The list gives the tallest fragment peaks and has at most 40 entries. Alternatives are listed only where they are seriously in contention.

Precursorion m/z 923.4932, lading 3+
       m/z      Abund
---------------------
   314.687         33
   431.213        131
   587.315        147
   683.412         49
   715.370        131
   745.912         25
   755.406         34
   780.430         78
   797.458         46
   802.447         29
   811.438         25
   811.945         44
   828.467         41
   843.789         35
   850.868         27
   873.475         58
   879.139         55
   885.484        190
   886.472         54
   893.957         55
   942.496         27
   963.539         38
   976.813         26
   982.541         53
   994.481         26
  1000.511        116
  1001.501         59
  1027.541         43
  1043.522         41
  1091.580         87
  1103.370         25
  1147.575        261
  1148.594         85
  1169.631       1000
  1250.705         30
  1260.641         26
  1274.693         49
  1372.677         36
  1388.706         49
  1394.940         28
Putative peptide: TGKPLSVELGPGIMGAIFDGIQRPLSD (good, 90%)
Precursor mass error: -0.0 ppm
Cleavages seen: 12 of 26
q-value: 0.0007
Neutral mass: 2767.458 Da
Cleavage: one end was not made by the enzyme
Fragment annotation: {"431.213": "y4", "587.315": "y5", "683.412": "b7", "715.370": "y6", "745.912": "b16-H2O^2", "802.447": "b17-H2O^2", "811.438": "b17^2", "811.945": "b17^2 iso1", "828.467": "y7", "885.484": "y8", "893.957": "y17^2", "942.496": "b19^2", "982.541": "b10", "1000.511": "y9", "1027.541": "b21^2", "1043.522": "y20^2", "1091.580": "b22^2", "1147.575": "y10", "1169.631": "b23^2", "1260.641": "y11", "1274.693": "b25^2", "1388.706": "y13"}

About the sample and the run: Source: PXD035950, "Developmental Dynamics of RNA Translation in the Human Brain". This one is from Homo sapiens. The sample: material: cerebral cortex; time: adult. Digestion enzyme: trypsin. How were the spectra acquired? On LTQ Orbitrap Velos, using CID.